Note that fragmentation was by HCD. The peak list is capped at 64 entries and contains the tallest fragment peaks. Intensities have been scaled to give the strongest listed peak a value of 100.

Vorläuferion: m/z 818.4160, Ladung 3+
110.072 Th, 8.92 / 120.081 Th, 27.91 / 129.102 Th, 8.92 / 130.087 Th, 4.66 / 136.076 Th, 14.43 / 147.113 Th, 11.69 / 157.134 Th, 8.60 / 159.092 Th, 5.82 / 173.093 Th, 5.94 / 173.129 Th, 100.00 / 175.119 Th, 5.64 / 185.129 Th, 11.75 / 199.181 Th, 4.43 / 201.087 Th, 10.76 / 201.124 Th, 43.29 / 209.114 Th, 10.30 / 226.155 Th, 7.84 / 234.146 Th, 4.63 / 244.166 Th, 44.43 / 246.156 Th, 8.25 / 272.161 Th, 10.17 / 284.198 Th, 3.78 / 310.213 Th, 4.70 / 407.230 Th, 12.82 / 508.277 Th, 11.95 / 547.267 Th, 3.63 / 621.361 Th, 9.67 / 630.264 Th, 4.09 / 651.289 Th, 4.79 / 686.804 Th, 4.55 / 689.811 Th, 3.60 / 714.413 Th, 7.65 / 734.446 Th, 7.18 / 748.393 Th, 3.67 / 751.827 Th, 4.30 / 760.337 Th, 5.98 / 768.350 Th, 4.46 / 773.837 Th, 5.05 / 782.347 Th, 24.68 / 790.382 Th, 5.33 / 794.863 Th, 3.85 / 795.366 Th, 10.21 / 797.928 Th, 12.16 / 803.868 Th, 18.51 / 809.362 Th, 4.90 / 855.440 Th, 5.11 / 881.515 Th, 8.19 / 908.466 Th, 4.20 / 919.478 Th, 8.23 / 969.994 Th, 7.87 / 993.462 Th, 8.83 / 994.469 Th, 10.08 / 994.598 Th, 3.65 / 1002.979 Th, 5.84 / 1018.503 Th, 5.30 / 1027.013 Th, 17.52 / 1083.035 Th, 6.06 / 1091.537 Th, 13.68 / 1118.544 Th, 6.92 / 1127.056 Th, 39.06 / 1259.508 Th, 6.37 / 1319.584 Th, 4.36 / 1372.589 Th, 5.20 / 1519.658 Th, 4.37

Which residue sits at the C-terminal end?
That is lysine (K).

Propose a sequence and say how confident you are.
SLAENTQDVRDDDIFIITYPK
Estimated confidence: near certain, 99%

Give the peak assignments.
147.113 -> y1 | 244.166 -> y2 | 407.230 -> y3 | 508.277 -> y4 | 621.361 -> y5 | 734.446 -> y6 | 881.515 -> y7 | 994.598 -> y8 | 748.393 -> y12²⁺ | 797.928 -> y13²⁺ | 855.440 -> y14²⁺ | 919.478 -> y15²⁺ | 969.994 -> y16²⁺ | 1027.013 -> y17²⁺ | 1091.537 -> y18²⁺ | 1127.056 -> y19²⁺ | 201.124 -> b2 | 272.161 -> b3 | 129.102 -> y1-H2O | 130.087 -> y1-NH3 | 226.155 -> y2-H2O | 1018.503 -> y17-NH3²⁺ | 1118.544 -> y19-NH3²⁺ | 173.129 -> a2 | 157.134 -> internal-LA-CO | 173.093 -> internal-AE-CO | 185.129 -> internal-LA | 201.087 -> internal-AE | 120.081 -> immonium F | 136.076 -> immonium Y

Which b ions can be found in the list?
b2 and b3.

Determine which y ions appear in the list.
y1, y2, y3, y4, y5, y6, y7, y8, y12, y13, y14, y15, y16, y17, y18 and y19.

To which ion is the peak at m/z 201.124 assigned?
The annotation at m/z 201.124 is b2, which stands for the first 2 residues (SL), charge 1+.

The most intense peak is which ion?
The identity of the m/z 173.129 peak is a2: the first 2 residues (SL), charge 1+, minus CO.